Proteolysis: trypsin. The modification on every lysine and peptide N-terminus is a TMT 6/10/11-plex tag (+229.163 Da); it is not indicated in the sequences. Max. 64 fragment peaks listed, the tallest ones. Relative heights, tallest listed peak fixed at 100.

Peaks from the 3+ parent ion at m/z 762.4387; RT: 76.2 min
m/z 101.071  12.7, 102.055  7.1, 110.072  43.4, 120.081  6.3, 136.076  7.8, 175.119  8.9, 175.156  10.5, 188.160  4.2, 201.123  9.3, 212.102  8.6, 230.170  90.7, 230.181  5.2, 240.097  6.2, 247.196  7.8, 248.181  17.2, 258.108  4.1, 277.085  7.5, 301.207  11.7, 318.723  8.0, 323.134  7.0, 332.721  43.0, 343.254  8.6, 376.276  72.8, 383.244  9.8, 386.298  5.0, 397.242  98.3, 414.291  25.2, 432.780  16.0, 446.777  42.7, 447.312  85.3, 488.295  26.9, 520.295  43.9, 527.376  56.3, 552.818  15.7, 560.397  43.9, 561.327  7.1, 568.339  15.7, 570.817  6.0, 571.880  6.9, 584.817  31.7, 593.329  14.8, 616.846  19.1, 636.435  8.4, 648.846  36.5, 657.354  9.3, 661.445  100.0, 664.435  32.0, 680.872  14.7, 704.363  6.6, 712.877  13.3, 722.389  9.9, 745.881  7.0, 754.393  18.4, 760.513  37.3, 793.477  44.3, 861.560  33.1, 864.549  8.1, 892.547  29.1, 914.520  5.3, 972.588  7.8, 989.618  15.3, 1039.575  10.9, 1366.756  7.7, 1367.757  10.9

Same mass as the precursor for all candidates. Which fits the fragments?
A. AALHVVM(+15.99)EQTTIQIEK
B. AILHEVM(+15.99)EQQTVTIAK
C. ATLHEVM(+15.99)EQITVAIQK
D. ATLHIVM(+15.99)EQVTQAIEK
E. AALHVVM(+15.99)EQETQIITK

Option B: AILHEVM(+15.99)EQQTVTIAK.

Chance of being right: 99%
Peak identities: 661.445 y4, 397.242 b5^2, 230.170 intact tag, 447.312 y2, 376.276 y1, 527.376 b3, 793.477 b5, 520.295 b7^2, 560.397 y3, 110.072 immonium H, 332.721 b4^2, 446.777 b6^2, 760.513 y5, 648.846 b9^2, 861.560 y6, 664.435 b4, 584.817 b8^2, 892.547 b6, 414.291 b2, 754.393 b11-18^2, 989.618 y7, 712.877 b10^2, 101.071 immonium Q, 301.207 b1, 1039.575 b7, 201.123 TV internal, 636.435 a4, 864.549 a6, 972.588 y7-17, 277.085 M(+15.99)E internal, 102.055 immonium E, 704.363 b10-17^2, 240.097 EQ-18 internal, 386.298 a2, 258.108 EQ internal